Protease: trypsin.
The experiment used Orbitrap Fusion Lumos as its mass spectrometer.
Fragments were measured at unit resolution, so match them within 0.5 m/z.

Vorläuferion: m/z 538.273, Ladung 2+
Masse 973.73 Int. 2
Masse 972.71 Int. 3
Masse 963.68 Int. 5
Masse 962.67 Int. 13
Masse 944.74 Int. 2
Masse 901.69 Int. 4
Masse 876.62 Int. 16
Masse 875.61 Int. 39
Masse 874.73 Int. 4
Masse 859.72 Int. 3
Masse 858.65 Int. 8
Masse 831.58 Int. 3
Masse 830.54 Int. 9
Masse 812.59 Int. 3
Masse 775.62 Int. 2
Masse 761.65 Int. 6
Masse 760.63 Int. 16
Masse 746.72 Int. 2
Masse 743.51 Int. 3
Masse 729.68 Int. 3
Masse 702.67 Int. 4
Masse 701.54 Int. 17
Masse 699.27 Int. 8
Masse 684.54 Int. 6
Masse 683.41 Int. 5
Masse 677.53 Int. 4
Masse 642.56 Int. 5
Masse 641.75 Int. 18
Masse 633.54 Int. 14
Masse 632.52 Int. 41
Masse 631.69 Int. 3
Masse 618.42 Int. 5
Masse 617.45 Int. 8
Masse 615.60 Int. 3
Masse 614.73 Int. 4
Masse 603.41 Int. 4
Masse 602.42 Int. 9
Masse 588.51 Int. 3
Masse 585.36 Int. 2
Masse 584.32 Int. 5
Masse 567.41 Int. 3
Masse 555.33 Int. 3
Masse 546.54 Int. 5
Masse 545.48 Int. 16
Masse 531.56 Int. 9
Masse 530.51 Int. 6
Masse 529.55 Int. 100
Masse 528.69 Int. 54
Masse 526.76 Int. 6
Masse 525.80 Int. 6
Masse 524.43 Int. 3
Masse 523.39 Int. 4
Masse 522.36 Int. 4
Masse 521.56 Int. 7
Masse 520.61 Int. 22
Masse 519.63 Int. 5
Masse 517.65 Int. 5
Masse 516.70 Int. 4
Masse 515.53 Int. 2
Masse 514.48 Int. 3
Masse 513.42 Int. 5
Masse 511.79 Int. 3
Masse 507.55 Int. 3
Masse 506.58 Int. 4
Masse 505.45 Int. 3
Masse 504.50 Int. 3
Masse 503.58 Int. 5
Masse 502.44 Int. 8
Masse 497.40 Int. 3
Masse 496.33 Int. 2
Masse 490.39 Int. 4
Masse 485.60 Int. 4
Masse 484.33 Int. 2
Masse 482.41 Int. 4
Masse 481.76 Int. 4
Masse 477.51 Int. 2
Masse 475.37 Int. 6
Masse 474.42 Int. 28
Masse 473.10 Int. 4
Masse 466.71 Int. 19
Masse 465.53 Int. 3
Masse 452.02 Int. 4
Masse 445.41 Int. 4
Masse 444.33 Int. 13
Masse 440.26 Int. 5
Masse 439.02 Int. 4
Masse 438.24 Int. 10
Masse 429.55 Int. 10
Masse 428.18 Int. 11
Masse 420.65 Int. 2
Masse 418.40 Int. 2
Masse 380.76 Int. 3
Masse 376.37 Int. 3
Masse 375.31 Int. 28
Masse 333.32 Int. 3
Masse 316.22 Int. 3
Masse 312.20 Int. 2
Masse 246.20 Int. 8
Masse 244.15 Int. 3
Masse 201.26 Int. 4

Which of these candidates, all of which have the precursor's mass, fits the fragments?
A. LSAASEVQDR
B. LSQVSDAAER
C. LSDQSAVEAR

Candidate C.

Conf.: 0.99
Peak labels:
y2 246.20
y3 375.31
y4 474.42
y5 545.48
y6 632.52
y7 760.63
y8 875.61
y9 962.67
b2 201.26
b3 316.22
b4 444.33
b6 602.42
b7 701.54
b8 830.54
b9 901.69
y7-NH3 743.51
y8-NH3 858.65
y8-H2O^2 429.55
b5-H2O 513.42
b7-NH3 684.54
b8-H2O 812.59
prec-H2O^2 529.55
y3+i 376.37
b4+i 445.41
y4+i 475.37
y5+i 546.54
b6+i 603.41
y6+i 633.54
b7+i 702.67
y7+i 761.65
b8+i 831.58
y8-NH3+i 859.72
y8+i 876.62
y9+i 963.68